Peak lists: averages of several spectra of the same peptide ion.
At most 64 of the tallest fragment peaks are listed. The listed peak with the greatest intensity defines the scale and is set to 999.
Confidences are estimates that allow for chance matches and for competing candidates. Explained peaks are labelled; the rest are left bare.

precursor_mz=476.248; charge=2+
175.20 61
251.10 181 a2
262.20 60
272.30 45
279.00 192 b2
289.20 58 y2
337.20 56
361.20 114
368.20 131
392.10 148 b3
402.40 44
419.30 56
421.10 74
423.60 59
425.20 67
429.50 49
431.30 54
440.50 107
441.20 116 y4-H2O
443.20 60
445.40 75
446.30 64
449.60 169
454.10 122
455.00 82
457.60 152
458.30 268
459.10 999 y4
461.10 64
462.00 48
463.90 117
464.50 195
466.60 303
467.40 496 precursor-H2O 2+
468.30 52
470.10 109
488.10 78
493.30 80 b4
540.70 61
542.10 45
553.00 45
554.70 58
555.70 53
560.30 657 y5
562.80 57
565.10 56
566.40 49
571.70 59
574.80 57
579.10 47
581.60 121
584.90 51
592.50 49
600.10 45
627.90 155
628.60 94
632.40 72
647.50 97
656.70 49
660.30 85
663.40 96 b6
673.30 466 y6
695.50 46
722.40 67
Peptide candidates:
- DYITGINR, probability 99%
Molecular formula: C41H66N12O14; Calculated monoisotopic mass: 950.4821 Da; Matched intensity: 44%; Source protein: Probable Rho-GTPase-activating protein 9 (rga9, Q9UUJ3); Location: 13-20; Organism: Schizosaccharomyces pombe; Order not shown by the fragments: D1-Y2, G5-I6, N7-R8

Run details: Origin (species): Schizosaccharomyces pombe. Frag. method: CID. Low-resolution MS/MS; allow 0.5 m/z on fragment masses.